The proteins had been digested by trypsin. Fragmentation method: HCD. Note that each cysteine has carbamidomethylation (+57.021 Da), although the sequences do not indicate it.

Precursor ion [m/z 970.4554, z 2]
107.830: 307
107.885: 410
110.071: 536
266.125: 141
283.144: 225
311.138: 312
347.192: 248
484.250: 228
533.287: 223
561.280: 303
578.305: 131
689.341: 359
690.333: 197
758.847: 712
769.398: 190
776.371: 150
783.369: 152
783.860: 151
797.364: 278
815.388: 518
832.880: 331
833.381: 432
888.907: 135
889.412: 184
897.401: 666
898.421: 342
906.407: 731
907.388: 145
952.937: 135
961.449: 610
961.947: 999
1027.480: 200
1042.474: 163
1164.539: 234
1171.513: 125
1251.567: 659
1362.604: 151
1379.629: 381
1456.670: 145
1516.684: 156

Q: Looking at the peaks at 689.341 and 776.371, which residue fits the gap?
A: The gap amounts to 87.030; the matching residue is serine (S) at residue mass 87.032.

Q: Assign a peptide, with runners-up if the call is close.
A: YFLHQSHEEREHAEK
Match confidence: 0.99
Lower-ranked matches: none close

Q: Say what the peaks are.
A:
- 347.192: y3
- 484.250: y4
- 769.398: y6
- 1027.480: y8
- 1164.539: y9
- 1251.567: y10
- 1379.629: y11
- 1516.684: y12
- 758.847: y12²⁺
- 815.388: y13²⁺
- 311.138: b2
- 561.280: b4
- 689.341: b5
- 776.371: b6
- 1042.474: b8
- 1171.513: b9
- 1456.670: b11
- 797.364: b12²⁺
- 832.880: b13²⁺
- 897.401: b14²⁺
- 1362.604: y11-NH3
- 283.144: a2
- 533.287: a4
- 961.449: p-H2O²⁺
- 961.947: p-NH3²⁺
- 266.125: internal HQ
- 110.071: imm(H)
- 833.381: b13²⁺ isotope

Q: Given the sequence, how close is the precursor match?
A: Error -0.5 ppm vs. calculated m/z 970.4559.

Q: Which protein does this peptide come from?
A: Ferritin heavy chain (FTH1, P02794), residues 55 to 69.

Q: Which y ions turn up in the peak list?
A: y3, y4, y6, y8, y9, y10, y11, y12 and y13.

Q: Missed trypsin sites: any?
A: 1 missed, following R10.